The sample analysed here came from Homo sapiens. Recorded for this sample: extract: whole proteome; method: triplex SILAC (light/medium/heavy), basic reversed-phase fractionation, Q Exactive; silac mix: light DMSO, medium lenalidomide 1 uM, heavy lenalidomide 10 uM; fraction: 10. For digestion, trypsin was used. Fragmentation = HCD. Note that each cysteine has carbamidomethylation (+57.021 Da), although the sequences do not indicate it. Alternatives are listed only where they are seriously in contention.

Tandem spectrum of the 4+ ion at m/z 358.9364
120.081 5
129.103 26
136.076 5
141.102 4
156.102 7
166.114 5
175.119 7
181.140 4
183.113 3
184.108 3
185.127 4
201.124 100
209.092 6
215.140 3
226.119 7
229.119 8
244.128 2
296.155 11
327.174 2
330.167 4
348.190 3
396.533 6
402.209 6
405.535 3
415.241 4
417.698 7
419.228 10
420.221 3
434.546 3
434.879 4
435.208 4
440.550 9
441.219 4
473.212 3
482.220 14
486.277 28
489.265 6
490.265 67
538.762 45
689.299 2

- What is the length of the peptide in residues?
  11 residues long.

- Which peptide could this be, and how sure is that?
  IDKLEQDMERR (0.99)

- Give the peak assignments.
  y1 (175.119), y2^2 (166.114), y4^2 (296.155), y6^2 (417.698), y7^2 (482.220), y8^2 (538.762), y9^3 (402.209), y10^3 (440.550), b2 (229.119), y5-17 (689.299), y7-18^2 (473.212), a2 (201.124), int DK (244.128)

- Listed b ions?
  b2.